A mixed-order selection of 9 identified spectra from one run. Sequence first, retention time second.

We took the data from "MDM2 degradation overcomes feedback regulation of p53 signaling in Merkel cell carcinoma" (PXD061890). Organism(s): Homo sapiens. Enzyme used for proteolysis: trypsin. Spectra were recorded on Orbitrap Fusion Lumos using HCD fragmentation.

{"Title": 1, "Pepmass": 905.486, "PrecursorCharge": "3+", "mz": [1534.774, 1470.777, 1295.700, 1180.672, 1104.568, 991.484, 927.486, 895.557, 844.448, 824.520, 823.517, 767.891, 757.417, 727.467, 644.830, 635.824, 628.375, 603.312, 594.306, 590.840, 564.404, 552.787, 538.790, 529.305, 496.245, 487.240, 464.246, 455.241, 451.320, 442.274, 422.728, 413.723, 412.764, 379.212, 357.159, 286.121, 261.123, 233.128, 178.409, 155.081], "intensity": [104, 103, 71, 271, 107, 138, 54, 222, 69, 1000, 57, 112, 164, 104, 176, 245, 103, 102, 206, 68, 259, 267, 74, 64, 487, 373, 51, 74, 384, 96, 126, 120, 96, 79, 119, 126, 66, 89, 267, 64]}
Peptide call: [TMTpro]-HSVESM[Oxidation]ITTLDPGMAPYIK[TMTpro]
Match probability: 99%
Fragment assignments:
- 824.520: y4
- 496.245: b6 2+
- 451.320: y1
- 487.240: b6-H2O 2+
- 1180.672: y8
- 552.787: b7 2+
- 564.404: y2
- 895.557: y5
- 594.306: b8-H2O 2+
- 644.830: b9-H2O 2+
- 757.417: b4
- 991.484: b6
- 286.121: internal-PGM
- 422.728: b5 2+
- 413.723: b5-H2O 2+
- 357.159: internal-PGMA
- 767.891: b11 2+
- 1104.568: b7
- 727.467: y3
- 1534.774: b11
- 1470.777: b11-CH4SO
- 628.375: b3
- 603.312: b8 2+
- 442.274: b1
- 412.764: y4 2+
- 233.128: internal-PY-CO
- 379.212: b4 2+
- 1295.700: y9
- 844.448: b5
- 590.840: y8 2+
- 261.123: internal-PY
- 529.305: b2
- 155.081: internal-PG
- 927.486: y14-NH3 2+
RT (min): 54.0

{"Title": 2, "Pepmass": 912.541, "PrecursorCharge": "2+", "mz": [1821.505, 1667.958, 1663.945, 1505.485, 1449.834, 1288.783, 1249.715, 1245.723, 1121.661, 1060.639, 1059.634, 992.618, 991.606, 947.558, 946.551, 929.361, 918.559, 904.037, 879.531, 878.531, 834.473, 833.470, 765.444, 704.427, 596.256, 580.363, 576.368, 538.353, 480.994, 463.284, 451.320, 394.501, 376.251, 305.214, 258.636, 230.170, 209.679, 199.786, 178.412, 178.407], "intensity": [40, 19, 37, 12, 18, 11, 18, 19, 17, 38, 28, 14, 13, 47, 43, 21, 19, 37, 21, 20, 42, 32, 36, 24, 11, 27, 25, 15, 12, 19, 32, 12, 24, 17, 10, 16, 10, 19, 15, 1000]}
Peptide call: [TMTpro]-ASLQELLGQEK[TMTpro]
Match probability: 99%
Fragment assignments:
- 947.558: b6 13C
- 946.551: b6
- 765.444: y4
- 451.320: y1
- 833.470: b5
- 1059.634: b7
- 580.363: y2
- 576.368: b3
- 704.427: b4
- 376.251: b1
- 879.531: y5 13C
- 878.531: y5
- 463.284: b2
- 918.559: a6
- 305.214: cleaved tag
- 992.618: y6 13C
- 991.606: y6
RT (min): 54.4

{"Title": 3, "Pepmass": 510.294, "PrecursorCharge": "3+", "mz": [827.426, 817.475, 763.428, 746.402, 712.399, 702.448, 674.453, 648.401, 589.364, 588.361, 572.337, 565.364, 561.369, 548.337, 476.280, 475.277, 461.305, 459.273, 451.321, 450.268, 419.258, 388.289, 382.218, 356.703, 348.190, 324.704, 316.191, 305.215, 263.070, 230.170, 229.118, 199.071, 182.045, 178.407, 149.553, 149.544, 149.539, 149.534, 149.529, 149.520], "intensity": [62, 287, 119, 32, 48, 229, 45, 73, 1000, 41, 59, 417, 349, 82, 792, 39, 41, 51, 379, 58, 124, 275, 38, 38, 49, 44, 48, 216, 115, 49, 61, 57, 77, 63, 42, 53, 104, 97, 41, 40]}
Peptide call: [TMTpro]-NGLLDM[Oxidation]NK[TMTpro]
Match probability: 99%
Fragment assignments:
- 589.364: b3
- 476.280: b2
- 565.364: y2
- 451.321: y1
- 561.369: a3
- 817.475: b5
- 702.448: b4
- 305.215: cleaved tag
- 419.258: b1
- 763.428: y4-CH4SO
- 263.070: internal-DM[Oxidation]
- 548.337: y2-NH3
- 648.401: y3-CH4SO
- 827.426: y4
- 229.118: internal-LD
- 572.337: b3-NH3
- 348.190: y3-NH3 2+
- 712.399: y3
- 674.453: a4
- 324.704: y3-CH4SO 2+
- 356.703: y3 2+
RT (min): 18.8

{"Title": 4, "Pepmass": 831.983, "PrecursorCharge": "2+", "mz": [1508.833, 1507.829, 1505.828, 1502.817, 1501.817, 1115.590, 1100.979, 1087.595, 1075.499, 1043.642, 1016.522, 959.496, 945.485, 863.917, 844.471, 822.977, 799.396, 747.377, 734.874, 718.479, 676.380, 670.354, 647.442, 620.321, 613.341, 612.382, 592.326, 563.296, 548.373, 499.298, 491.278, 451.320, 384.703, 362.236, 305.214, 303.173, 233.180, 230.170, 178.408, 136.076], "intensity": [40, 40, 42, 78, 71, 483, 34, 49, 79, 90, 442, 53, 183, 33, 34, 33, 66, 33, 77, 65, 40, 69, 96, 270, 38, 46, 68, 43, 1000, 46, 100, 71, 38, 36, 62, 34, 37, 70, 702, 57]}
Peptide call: [TMTpro]-GEEPDIAVPK[TMTpro]
Match probability: 99%
Fragment assignments:
- 548.373: y2
- 1115.590: b8
- 1016.522: b7
- 620.321: b3
- 945.485: b6
- 491.278: b2
- 647.442: y3
- 1043.642: y7
- 451.320: y1
- 592.326: a3
- 718.479: y4
- 305.214: cleaved tag
- 1087.595: a8
- 362.236: b1
- 822.977: precursor-H2O 2+
RT (min): 27.1

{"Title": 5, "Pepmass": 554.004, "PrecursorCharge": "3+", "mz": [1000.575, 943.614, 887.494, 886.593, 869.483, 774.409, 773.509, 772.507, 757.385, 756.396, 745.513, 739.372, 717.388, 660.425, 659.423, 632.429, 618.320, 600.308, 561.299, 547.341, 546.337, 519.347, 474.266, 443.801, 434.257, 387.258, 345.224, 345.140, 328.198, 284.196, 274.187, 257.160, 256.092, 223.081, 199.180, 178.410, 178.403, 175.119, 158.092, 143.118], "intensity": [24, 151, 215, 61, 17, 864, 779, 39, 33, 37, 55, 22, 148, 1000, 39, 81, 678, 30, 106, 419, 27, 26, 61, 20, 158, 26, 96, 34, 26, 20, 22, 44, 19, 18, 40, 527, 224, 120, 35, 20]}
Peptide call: [TMTpro]-ELLLLGVGSEAVR
Match probability: 99%
Fragment assignments:
- 660.425: b3
- 774.409: y8
- 773.509: b4
- 618.320: y6
- 547.341: b2
- 887.494: y9
- 434.257: b1
- 943.614: b6
- 717.388: y7
- 175.119: y1
- 561.299: y5
- 345.224: y3
- 632.429: a3
- 474.266: y4
- 886.593: b5
- 745.513: a4
- 257.160: y2-NH3
- 756.396: y8-H2O
- 158.092: y1-NH3
- 345.140: internal-GSEA
- 757.385: y8-NH3
- 600.308: y6-H2O
- 328.198: y3-NH3
- 519.347: a2
- 1000.575: y10
- 274.187: y2
- 284.196: internal-LLG
- 869.483: y9-H2O
RT (min): 69.8

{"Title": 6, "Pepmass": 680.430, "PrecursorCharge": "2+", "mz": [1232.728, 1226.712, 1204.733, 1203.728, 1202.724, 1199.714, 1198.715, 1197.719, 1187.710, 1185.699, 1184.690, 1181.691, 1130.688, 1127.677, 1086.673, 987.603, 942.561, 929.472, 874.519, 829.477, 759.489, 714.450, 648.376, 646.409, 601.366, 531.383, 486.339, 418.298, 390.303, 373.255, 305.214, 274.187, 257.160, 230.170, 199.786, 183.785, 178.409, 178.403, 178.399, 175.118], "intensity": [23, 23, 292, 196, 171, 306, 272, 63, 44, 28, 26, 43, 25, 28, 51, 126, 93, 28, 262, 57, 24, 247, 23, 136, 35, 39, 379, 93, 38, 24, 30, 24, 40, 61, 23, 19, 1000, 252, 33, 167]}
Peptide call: [TMTpro]-ILDLDLVVR
Match probability: 99%
Fragment assignments:
- 486.339: y4
- 874.519: b5
- 714.450: y6
- 175.118: y1
- 646.409: b3
- 987.603: b6
- 942.561: y8
- 418.298: b1
- 829.477: y7
- 1086.673: b7
- 257.160: y2-NH3
- 531.383: b2
- 390.303: a1
- 601.366: y5
- 305.214: cleaved tag
- 759.489: b4
- 274.187: y2
- 373.255: y3
RT (min): 80.4

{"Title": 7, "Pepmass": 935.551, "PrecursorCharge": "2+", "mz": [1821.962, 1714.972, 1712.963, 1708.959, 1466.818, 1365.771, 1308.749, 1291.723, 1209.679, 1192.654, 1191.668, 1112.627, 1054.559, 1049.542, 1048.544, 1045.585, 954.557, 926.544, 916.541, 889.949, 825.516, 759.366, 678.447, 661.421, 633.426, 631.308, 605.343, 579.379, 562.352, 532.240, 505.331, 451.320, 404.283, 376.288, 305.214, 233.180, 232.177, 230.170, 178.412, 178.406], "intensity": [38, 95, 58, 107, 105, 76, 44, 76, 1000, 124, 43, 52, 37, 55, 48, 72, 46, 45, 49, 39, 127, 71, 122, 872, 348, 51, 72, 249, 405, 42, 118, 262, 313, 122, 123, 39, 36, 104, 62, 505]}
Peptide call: [TMTpro]-VTGVPGTEFVQK[TMTpro]
Match probability: 99%
Fragment assignments:
- 1209.679: y8
- 661.421: b4
- 562.352: b3
- 633.426: a4
- 404.283: b1
- 451.320: y1
- 579.379: y2
- 825.516: y4
- 1192.654: b9
- 305.214: cleaved tag
- 678.447: y3
- 376.288: a1
- 505.331: b2
- 1466.818: y11
- 1365.771: y10
- 1291.723: b10
- 605.343: y8 2+
- 1045.585: b8
- 1112.627: y7
- 631.308: internal-PGTEFV
- 916.541: b7
- 954.557: y5
- 926.544: precursor-H2O 2+
- 1308.749: y9
- 1191.668: y8-H2O
- 532.240: internal-PGTEF
RT (min): 40.0

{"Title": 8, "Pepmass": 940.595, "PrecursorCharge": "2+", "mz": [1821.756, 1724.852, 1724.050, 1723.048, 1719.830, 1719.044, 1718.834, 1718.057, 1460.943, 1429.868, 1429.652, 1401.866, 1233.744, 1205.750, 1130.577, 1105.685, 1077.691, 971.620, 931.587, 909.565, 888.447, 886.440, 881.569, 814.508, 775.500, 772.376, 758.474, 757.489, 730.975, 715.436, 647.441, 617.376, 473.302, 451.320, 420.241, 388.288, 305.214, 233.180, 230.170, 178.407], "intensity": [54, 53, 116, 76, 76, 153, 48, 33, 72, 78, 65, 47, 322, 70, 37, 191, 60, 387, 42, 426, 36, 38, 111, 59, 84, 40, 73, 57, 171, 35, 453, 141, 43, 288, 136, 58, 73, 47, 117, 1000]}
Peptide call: [TMTpro]-DGK[TMTpro]PVQPVK[TMTpro]
Match probability: 99%
Fragment assignments:
- 647.441: y3
- 909.565: b3
- 971.620: y6
- 1233.744: b6
- 451.320: y1
- 1105.685: b5
- 730.975: y8 2+
- 617.376: b6 2+
- 420.241: b1
- 881.569: a3
- 775.500: y4
- 1429.868: b8
- 758.474: y4-NH3
- 305.214: cleaved tag
- 1460.943: y8
- 1205.750: a6
- 1077.691: a5
- 757.489: y4-H2O
- 1401.866: a8
- 931.587: precursor-H2O 2+
- 715.436: b8 2+
RT (min): 12.9

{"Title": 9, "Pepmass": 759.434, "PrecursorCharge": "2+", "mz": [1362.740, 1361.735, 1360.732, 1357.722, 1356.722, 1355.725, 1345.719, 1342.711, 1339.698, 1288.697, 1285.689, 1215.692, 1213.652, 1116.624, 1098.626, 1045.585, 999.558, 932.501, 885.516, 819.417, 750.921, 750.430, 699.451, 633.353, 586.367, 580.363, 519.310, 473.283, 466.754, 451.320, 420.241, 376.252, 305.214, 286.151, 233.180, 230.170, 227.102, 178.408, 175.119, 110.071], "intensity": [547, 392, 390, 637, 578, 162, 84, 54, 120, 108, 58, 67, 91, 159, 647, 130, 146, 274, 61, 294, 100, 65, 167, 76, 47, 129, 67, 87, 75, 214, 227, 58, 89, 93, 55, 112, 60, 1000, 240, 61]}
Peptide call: [TMTpro]-DVNGELIAVQR
Match probability: 99%
Fragment assignments:
- 1098.626: y10
- 819.417: b5
- 932.501: b6
- 175.119: y1
- 420.241: b1
- 699.451: y6
- 1116.624: b8
- 999.558: y9
- 1045.585: b7
- 750.921: precursor-NH3 2+
- 286.151: y2-NH3
- 305.214: cleaved tag
- 473.283: y4
- 633.353: b3
- 519.310: b2
- 1215.692: b9
- 750.430: precursor-H2O 2+
- 885.516: y8
- 586.367: y5
RT (min): 23.0